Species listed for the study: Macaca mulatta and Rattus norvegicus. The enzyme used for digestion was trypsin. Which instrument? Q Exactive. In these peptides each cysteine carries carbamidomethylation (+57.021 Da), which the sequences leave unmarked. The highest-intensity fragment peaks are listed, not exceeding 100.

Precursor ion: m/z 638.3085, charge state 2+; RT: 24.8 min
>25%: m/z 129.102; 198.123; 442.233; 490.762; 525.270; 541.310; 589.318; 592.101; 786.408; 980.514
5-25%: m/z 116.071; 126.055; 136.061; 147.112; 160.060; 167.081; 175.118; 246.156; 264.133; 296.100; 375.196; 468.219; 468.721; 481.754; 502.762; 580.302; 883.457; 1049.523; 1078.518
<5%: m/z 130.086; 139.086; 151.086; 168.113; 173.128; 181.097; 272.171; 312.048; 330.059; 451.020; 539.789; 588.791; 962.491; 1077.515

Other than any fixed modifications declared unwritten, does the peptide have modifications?
Yes. Mods: phosphorylation on S2.

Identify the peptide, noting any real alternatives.
#1 KS(+79.97)PPPAKDEAR, 99%

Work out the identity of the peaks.
175.118 y1, 198.123 b2-H3PO4, 246.156 y2, 296.100 b2, 375.196 y3, 442.233 y8^2+, 481.754 y9-H2O^2+, 490.762 y9^2+, 525.270 y10-H3PO4^2+, 589.318 precursor-H3PO4^2+, 786.408 y7, 883.457 y8, 962.491 y9-H2O, 980.514 y9, 1049.523 y10-H3PO4

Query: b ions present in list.
b2.